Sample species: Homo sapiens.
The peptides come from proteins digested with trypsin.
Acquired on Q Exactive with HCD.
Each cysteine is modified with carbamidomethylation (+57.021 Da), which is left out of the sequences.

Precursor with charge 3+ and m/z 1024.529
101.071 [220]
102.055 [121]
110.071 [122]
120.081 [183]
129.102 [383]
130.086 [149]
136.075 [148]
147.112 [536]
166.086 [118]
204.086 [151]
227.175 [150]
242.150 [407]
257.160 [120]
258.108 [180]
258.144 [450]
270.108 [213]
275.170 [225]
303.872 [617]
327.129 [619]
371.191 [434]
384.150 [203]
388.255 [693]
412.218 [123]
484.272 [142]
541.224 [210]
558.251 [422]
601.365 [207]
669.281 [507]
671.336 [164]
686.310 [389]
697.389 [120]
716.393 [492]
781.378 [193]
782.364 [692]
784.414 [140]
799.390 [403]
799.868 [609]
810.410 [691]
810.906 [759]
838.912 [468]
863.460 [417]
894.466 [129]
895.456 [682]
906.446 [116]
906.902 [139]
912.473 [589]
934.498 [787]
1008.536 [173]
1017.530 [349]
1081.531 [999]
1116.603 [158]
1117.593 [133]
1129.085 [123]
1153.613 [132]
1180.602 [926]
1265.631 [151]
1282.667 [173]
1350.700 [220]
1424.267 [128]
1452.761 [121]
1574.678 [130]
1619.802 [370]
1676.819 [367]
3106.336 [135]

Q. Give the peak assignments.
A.
- y1, 147.112
- y2, 275.170
- y3, 388.255
- y5, 601.365
- y6, 716.393
- y7, 863.460
- y8, 934.498
- y9, 1081.531
- y10, 1180.602
- y12, 1350.700
- y15, 1619.802
- y15++, 810.410
- y16, 1676.819
- y16++, 838.912
- y17++, 895.456
- b2, 242.150
- b5, 558.251
- b6, 686.310
- b7, 799.390
- b8, 912.473
- b10, 1153.613
- b11, 1282.667
- b13, 1452.761
- y1-H2O, 129.102
- y1-NH3, 130.086
- y2-H2O, 257.160
- y2-NH3, 258.144
- y9-CH4SO, 1017.530
- y10-CH4SO, 1116.603
- b5-NH3, 541.224
- b6-NH3, 669.281
- b7-H2O, 781.378
- b7-NH3, 782.364
- b8-H2O, 894.466
- b9-NH3, 1008.536
- b11-NH3, 1265.631
- a1, 101.071
- int IL, 227.175
- int QE, 258.108
- int PGD, 270.108
- int GPGD, 327.129
- int LQE, 371.191
- int LLQE, 484.272
- Imm-E, 102.055
- Imm-F, 120.081
- y15++ isotope, 810.906

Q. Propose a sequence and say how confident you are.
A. QISDNQILLQELGPGDGIVM(+15.99)AFDNVLQK, 0.99

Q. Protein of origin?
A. Utrophin (UTRN, P46939), residues 2373 to 2400.

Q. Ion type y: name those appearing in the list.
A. y1, y2, y3, y5, y6, y7, y8, y9, y10, y12, y15, y16 and y17.

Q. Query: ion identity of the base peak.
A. m/z 1081.531 represents y9, namely the last 9 residues (MAFDNVLQK), charge 1+.

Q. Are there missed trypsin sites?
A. None were missed.